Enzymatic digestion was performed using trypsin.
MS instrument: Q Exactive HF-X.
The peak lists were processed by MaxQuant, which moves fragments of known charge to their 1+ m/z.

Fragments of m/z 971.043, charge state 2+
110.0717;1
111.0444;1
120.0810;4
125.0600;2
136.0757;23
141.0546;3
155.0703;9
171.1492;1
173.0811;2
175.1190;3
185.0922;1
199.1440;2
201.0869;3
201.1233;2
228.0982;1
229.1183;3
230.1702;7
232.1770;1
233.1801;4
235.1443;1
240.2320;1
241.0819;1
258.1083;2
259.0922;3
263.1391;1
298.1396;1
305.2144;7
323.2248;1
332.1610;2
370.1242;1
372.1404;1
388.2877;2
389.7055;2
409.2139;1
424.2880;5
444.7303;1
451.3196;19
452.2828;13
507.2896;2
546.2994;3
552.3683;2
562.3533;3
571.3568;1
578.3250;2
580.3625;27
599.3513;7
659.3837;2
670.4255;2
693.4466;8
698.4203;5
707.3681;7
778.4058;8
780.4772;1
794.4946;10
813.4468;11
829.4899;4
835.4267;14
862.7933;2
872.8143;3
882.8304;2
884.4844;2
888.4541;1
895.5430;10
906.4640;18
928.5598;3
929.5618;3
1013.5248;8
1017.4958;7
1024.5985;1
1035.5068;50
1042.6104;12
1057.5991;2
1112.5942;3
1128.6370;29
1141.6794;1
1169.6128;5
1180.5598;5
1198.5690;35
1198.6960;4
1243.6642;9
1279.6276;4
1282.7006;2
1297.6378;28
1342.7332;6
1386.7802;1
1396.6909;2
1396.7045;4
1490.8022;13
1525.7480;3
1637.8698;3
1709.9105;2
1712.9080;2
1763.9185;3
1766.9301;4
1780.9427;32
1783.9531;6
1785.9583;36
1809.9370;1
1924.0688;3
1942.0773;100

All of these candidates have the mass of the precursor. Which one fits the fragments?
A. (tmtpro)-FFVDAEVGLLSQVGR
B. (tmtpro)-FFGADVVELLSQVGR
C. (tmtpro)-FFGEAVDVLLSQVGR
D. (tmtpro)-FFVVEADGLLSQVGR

Answer: A ((tmtpro)-FFVDAEVGLLSQVGR). The number of matched b and y ions is 18 for A, 10 for B, 10 for C and 14 for D.

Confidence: very strong, 99%
Peak annotations:
175.1190: y1
546.2994: y5
659.3837: y6
829.4899: y8
928.5598: y9
1057.5991: y10
1128.6370: y11
1243.6642: y12
1342.7332: y13
452.2828: b1
599.3513: b2
698.4203: b3
813.4468: b4
884.4844: b5
1013.5248: b6
1112.5942: b7
1169.6128: b8
1282.7006: b9
424.2880: a1
571.3568: a2
670.4255: a3
120.0810: imm(F)
305.2144: tag ion
929.5618: y9 isotope